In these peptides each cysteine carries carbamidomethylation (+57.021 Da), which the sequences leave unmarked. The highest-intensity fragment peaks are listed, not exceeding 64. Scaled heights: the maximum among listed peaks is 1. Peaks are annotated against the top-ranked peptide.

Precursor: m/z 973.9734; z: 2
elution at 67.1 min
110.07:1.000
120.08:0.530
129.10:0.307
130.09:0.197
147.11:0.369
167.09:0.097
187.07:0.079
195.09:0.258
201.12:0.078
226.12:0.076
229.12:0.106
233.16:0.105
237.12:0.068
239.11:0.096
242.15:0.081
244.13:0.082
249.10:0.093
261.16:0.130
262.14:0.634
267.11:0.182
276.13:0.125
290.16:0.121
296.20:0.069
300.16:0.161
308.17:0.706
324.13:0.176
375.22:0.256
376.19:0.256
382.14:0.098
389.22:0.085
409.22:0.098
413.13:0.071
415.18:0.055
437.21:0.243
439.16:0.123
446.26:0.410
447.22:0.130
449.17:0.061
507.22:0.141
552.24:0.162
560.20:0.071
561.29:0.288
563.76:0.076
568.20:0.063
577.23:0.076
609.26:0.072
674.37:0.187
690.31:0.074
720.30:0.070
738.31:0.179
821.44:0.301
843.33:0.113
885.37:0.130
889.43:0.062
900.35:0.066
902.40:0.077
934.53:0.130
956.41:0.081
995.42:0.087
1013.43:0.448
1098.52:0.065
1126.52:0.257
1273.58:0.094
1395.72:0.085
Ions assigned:
110.07  Imm-H
308.17  b3
262.14  y2
120.08  Imm-F
1013.43  b9
446.26  y4
147.11  y1
129.10  y1-H2O
821.44  y7
561.29  y5
195.09  internal GH
1126.52  b10
375.22  y3
376.19  internal FLD
437.21  b4
130.09  y1-NH3
674.37  y6
267.11  internal HE
738.31  b7
324.13  internal GHE
552.24  b5
300.16  internal LDA
507.22  b9(2+)
261.16  internal IF
447.22  internal FLDA
885.37  b8
934.53  y8
276.13  internal FQ
439.16  internal GHEN[Deamidated]
290.16  b3-H2O
229.12  internal LD
233.16  internal IF-CO
409.22  a4
382.14  internal HEN[Deamidated]
167.09  internal GH-CO
239.11  internal HE-CO
1273.58  b11
249.10  internal HE-H2O
995.42  b9-H2O
389.22  internal FQI
1395.72  y12
244.13  y2-H2O
242.15  internal QI
187.07  internal GE
201.12  internal LD-CO
563.76  b10(2+)
609.26  b6
720.30  b7-H2O
1098.52  a10
449.17  internal N[Deamidated]GEF
415.18  internal DALD
ID: IGHEN[Deamidated]GEFQIFLDALDK, 99%
Mods: deamidation on N5 | Elemental formula: C88H131N21O29 | Share of listed intensity explained: 91% | From protein: Carbonic anhydrase 3 (CA3, P07451) | Location: 149-165 | Species: Homo sapiens | Precursor neutral mass: 1945.932 Da | Residues the ladder does not order: I1-H3

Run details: Species of origin: Homo sapiens. Conditions of this sample: clinical group: histologically normal; time: adult; material: esophagus; extract: SDS-PAGE gel protein fractionation; method: gel fractionation, LTQ Orbitrap Velos; fraction: 01. Digest: trypsin. Fragmentation by HCD.